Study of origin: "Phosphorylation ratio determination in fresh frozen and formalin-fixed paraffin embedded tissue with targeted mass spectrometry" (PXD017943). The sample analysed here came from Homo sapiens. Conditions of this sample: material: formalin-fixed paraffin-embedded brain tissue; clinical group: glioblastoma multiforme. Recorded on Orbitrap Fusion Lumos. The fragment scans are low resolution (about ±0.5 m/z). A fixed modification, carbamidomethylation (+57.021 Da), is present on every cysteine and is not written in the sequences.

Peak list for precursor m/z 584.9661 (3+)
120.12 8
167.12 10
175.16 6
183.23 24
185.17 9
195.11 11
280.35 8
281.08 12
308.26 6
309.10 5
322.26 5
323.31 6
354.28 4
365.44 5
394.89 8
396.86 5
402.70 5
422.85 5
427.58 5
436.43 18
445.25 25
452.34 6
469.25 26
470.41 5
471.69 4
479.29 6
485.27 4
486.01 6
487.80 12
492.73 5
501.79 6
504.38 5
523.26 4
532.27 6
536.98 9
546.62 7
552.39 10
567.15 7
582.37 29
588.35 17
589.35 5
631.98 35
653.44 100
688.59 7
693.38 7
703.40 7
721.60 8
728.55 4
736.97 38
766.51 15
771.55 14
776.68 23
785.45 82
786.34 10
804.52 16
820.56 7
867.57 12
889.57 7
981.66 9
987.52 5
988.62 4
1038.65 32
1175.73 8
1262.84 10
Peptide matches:
- LS(+79.97)PISHGNTIALFFR (99%)
Molecular formula: C78H122N21O23P
Monoisotopic mass: 1751.8760 Da
Precursor mass error: +0.3 ppm
Backbone bonds with an ion: 14 of 14
Protein: Ribosome quality control complex subunit TCF25 (TCF25, Q9BQ70)
Location: 601-615
Precursor neutral mass: 1751.876 Da
Explained peaks: {"y5": 653.44, "y13^2+": 736.97, "y11^2+": 631.98, "y9": 1038.65, "y4": 582.37, "y3": 469.25, "b9-H3PO4^2+": 445.25, "b2-H3PO4": 183.23, "y10^2+": 588.35, "y6": 766.51, "y14-H3PO4^2+": 771.55, "y7": 867.57, "b2": 281.08, "y11": 1262.84, "precursor-H3PO4^3+": 552.39, "y8": 981.66, "b8-H3PO4^2+": 394.89, "b3-H3PO4": 280.35, "imm. F": 120.12, "y10": 1175.73, "b9-H3PO4": 889.57, "y14^2+": 820.56, "y12^2+": 688.59, "y1": 175.16, "y3-NH3": 452.34, "b10-H3PO4^2+": 501.79, "y2": 322.26, "b9": 987.52, "y3 isotope": 470.41, "b9-H2O^2+": 485.27}